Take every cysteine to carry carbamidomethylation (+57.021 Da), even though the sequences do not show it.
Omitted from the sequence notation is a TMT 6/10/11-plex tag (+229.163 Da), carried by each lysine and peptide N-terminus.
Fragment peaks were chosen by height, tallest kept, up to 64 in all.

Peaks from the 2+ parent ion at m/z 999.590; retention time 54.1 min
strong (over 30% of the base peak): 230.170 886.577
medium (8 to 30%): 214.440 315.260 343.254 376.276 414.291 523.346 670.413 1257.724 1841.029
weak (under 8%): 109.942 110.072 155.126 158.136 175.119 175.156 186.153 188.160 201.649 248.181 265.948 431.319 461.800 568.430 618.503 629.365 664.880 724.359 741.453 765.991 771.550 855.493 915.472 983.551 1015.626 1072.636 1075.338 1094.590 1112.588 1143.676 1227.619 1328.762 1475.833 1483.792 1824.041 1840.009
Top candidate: IAKDEGANAFFK, probability 99%
Modifications: only the fixed ones
Share of listed intensity explained: 78%
Bonds covered: 11 of 11
Protein's organism: Mus musculus
Precursor neutral mass: 1997.165 Da
Identified fragments: 230.170 -> intact tag, 315.260 -> a1+, 343.254 -> b1+, 376.276 -> y1+, 414.291 -> b2+, 523.346 -> y2+, 629.365 -> b8++, 664.880 -> b9++, 670.413 -> y3+, 741.453 -> y4+, 771.550 -> b3+, 855.493 -> y5+, 886.577 -> b4+, 983.551 -> y7+, 1015.626 -> b5+, 1072.636 -> b6+, 1094.590 -> y8-H2O+, 1112.588 -> y8+, 1143.676 -> b7+, 1227.619 -> y9+, 1257.724 -> b8+, 1328.762 -> b9+, 1475.833 -> b10+

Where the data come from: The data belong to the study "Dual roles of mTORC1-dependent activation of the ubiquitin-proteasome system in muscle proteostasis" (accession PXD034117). Taxonomy: Mus musculus. Experimental condition: material: skeletal muscle. Protein digestion was performed with trypsin. Data acquired on Q Exactive HF.